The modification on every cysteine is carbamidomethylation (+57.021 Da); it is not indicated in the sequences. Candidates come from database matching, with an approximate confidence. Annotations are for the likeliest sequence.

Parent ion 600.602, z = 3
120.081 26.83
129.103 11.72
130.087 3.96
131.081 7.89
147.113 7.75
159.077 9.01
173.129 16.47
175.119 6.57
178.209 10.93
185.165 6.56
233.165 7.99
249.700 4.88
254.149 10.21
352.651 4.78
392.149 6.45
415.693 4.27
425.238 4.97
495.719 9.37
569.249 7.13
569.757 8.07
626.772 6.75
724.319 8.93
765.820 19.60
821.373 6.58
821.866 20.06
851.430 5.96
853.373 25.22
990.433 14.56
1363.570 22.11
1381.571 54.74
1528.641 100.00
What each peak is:
  147.113 y_1
  853.373 y_7
  990.433 y_8
  495.719 y_8 2+
  569.249 y_9 2+
  626.772 y_10 2+
  1381.571 y_11
  1528.641 y_12
  821.373 y_13 2+
  159.077 b_2
  129.103 y_1-H2O
  130.087 y_1-NH3
  1363.570 y_11-H2O
  254.149 b_3-H2O
  131.081 a_2
  392.149 int. FED
  120.081 imm. F
Interpretation: ASLFEDFHECQTSTK (almost certain, 99%)
Chemical formula: C77H114N20O28S
Calculated mass: 1798.7832 Da
Intensity explained: 72%
Cleavages seen: 8 of 14
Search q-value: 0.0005
Precursor neutral mass: 1798.784 Da
Termini: one end was not made by the enzyme
Residues the ladder does not order: A1-S2, E9-T14

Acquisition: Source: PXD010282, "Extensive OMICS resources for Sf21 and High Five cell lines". Species in the dataset: Spodoptera frugiperda and Trichoplusia ni. Sample details: strain: High Five; material: cells; extract: tryptic peptides, high pH reversed-phase prefractionated; method: MaxQuant Andromeda peak list, HCD FTMS. Proteolytic enzyme: trypsin. Fragments with a clear isotope pattern were recalculated as singly charged ions.